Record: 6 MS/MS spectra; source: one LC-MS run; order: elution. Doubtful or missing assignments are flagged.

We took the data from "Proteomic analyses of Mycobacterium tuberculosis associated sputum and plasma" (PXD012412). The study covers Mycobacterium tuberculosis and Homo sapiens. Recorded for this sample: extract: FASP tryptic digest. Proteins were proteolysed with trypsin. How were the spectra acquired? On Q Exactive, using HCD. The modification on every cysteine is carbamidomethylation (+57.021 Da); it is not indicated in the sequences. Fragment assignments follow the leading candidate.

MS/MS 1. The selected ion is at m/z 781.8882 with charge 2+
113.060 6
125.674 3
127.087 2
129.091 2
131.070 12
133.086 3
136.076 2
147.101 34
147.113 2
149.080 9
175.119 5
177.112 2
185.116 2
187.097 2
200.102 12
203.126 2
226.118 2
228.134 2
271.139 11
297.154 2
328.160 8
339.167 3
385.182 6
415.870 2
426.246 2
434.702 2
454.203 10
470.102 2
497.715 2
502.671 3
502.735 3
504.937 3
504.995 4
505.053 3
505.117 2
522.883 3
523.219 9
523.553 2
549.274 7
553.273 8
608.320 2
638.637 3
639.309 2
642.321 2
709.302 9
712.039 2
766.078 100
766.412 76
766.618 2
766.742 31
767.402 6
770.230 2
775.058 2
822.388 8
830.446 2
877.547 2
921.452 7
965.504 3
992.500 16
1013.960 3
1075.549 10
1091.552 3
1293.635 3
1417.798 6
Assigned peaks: 175.119 -> y1+ | 549.274 -> y4+ | 709.302 -> y5+ | 822.388 -> y6+ | 921.452 -> y7+ | 992.500 -> y8+ | 1091.552 -> y9+ | 200.102 -> b2+ | 271.139 -> b3+ | 328.160 -> b4+ | 385.182 -> b5+ | 642.321 -> b8+ | 454.203 -> b6-H2O+ | 553.273 -> b7-H2O+ | 228.134 -> internal VAG | 136.076 -> imm Y
Match: (carb)-GVAGGSVAVLCPYNR
P(correct): 90%
Could also be: n/a
Elemental formula: C66H107N21O21S; Theoretical neutral mass: 1561.7671 Da; Backbone bonds with an ion: 11 of 14; Protein's organism: Homo sapiens; Neutral mass: 1561.762 Da

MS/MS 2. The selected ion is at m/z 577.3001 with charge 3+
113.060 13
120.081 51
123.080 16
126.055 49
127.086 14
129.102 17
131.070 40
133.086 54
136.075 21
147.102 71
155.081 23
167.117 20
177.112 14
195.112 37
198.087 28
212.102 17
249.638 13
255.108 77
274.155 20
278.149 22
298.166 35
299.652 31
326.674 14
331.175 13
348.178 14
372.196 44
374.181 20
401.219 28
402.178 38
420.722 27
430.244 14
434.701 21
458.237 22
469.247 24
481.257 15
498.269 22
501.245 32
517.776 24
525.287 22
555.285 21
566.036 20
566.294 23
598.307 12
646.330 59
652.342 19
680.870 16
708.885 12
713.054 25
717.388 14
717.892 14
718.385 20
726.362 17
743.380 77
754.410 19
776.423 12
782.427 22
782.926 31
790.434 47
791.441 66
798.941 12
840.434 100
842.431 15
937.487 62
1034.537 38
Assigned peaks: 458.237 -> y7++ | 136.075 -> imm Y
Match: SPYRRPGM(ox)GWPRPR with an M+1 precursor
P(correct): 35%
Could also be: n/a
Neutral mass: 1728.878 Da (M+1 peak)

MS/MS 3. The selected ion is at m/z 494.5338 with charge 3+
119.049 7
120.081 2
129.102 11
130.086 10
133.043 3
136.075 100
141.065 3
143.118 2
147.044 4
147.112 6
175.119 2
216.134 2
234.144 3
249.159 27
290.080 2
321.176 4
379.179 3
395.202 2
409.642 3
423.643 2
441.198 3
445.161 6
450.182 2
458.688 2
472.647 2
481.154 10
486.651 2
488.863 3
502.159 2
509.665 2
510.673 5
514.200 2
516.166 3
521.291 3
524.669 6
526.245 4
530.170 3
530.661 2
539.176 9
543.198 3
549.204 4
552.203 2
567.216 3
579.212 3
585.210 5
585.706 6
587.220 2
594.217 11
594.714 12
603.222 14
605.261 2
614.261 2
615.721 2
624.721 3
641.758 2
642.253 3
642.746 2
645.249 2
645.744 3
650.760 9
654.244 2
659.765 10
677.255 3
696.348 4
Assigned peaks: 147.112 -> y1+ | 234.144 -> y2+ | 321.176 -> y3+ | 521.291 -> y5+ | 603.222 -> y10++ | 659.765 -> y11++ | 129.102 -> y1-H2O+ | 130.086 -> y1-NH3+ | 216.134 -> y2-H2O+ | 514.200 -> y9-H2O++ | 594.217 -> y10-H2O++ | 594.714 -> y10-NH3++ | 650.760 -> y11-H2O++ | 249.159 -> a2+ | 488.863 -> parent-NH3+++ | 133.043 -> imm C(cam) | 136.075 -> imm Y
Match: YICENQDSISSK, carrying a calcium ion in place of two protons (+37.947 Da) at an undetermined site
P(correct): 90%
Could also be: n/a
Protein's organism: Homo sapiens; Neutral mass: 1480.580 Da

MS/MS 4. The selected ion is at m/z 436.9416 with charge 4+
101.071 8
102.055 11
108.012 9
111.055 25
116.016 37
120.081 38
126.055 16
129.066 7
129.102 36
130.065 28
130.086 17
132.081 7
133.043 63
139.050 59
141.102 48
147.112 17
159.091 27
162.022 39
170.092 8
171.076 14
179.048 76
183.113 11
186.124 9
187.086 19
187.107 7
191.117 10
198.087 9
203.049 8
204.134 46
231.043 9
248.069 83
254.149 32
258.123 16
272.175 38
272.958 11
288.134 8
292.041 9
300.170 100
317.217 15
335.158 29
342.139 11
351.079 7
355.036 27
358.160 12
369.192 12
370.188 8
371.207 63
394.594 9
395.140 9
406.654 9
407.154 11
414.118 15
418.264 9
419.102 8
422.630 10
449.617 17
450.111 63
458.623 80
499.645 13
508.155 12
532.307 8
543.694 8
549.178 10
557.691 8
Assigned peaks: 147.112 -> y1+ | 204.134 -> y2+ | 317.217 -> y3+ | 418.264 -> y4+ | 532.307 -> y5+ | 129.102 -> y1-H2O+ | 130.086 -> y1-NH3+ | 186.124 -> y2-H2O+ | 187.107 -> y2-NH3+ | 198.087 -> b2-H2O+ | 342.139 -> b4-H2O+ | 101.071 -> a1+ | 102.055 -> imm E | 133.043 -> imm C(cam)
Match: QSSGENCDVVVNTLGK and a calcium ion in place of two protons (+37.947 Da), position not fixed by the fragments
P(correct): 40%
Could also be: n/a
Neutral mass: 1743.737 Da

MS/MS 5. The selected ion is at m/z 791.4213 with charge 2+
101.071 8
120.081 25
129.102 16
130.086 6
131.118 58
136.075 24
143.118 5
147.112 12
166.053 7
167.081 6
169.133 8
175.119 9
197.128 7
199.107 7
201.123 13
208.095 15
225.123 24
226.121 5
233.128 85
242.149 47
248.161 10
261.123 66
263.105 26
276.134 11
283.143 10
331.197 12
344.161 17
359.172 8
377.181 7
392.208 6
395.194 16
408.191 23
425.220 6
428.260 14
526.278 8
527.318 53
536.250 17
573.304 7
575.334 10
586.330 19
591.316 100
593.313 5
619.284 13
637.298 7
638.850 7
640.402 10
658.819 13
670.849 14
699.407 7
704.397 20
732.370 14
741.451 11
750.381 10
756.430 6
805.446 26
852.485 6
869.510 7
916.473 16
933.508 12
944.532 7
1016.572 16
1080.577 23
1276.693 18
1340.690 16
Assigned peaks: 147.112 -> y1+ | 248.161 -> y2+ | 395.194 -> y3+ | 591.316 -> y5+ | 704.397 -> y6+ | 805.446 -> y7+ | 933.508 -> y8+ | 1080.577 -> y9+ | 1340.690 -> y11+ | 670.849 -> y11++ | 242.149 -> b2+ | 129.102 -> y1-H2O+ | 130.086 -> y1-NH3+ | 331.197 -> y3-CH4SO+ | 377.181 -> y3-H2O+ | 527.318 -> y5-CH4SO+ | 573.304 -> y5-H2O+ | 640.402 -> y6-CH4SO+ | 741.451 -> y7-CH4SO+ | 869.510 -> y8-CH4SO+ | 916.473 -> y8-NH3+ | 1016.572 -> y9-CH4SO+ | 1276.693 -> y11-CH4SO+ | 638.850 -> y11-CH4SO++ | 225.123 -> b2-NH3+ | 344.161 -> internal PVM(ox) | 408.191 -> internal PYF | 536.250 -> internal QPYF | 637.298 -> internal PYFQT | 750.381 -> internal PYFQTL | 101.071 -> imm Q | 120.081 -> imm F | 136.075 -> imm Y
Match: LQPYFQTLPVM(ox)TK
P(correct): 99%
Could also be: n/a
Elemental formula: C74H116N16O20S; Theoretical neutral mass: 1580.8273 Da; Backbone bonds with an ion: 9 of 12; Protein's organism: Homo sapiens; Neutral mass: 1580.828 Da; Peptide ends: one end was not made by the enzyme

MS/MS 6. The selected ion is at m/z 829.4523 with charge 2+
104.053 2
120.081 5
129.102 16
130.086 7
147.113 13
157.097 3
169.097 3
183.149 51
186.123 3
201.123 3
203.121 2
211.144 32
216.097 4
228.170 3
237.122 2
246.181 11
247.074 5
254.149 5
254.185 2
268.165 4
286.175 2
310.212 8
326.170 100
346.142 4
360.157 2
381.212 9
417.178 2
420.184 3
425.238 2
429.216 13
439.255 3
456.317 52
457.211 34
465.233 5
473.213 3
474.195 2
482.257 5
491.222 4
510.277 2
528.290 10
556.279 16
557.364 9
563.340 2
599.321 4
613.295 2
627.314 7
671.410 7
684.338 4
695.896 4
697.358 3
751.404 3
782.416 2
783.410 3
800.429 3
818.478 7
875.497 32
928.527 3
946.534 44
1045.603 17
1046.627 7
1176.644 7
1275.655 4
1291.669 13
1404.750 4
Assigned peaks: 147.113 -> y1+ | 246.181 -> y2+ | 456.317 -> y4+ | 557.364 -> y5+ | 671.410 -> y6+ | 818.478 -> y7+ | 875.497 -> y8+ | 946.534 -> y9+ | 1045.603 -> y10+ | 1176.644 -> y11+ | 1291.669 -> y12+ | 1404.750 -> y13+ | 751.404 -> y14++ | 157.097 -> b1+ | 254.149 -> b2+ | 482.257 -> b4+ | 613.295 -> b5+ | 783.410 -> b7+ | 130.086 -> y1-NH3+ | 228.170 -> y2-H2O+ | 928.527 -> y9-H2O+ | 129.102 -> a1+ | 183.149 -> internal PL-CO | 211.144 -> internal PL | 216.097 -> internal NT | 247.074 -> internal DM | 310.212 -> internal PLV | 326.170 -> internal PLD | 346.142 -> internal DMV | 360.157 -> internal LDM | 417.178 -> internal DMVA | 420.184 -> internal GFNT | 457.211 -> internal PLDM | 556.279 -> internal PLDMV | 627.314 -> internal PLDMVA | 104.053 -> imm M | 120.081 -> imm F
Match: (carb)-IPLDMVAGFNTPLVK
P(correct): 85%
Could also be: n/a
Elemental formula: C76H124N18O21S; Theoretical neutral mass: 1656.8909 Da; Backbone bonds with an ion: 13 of 14; Protein's organism: Homo sapiens; Neutral mass: 1656.890 Da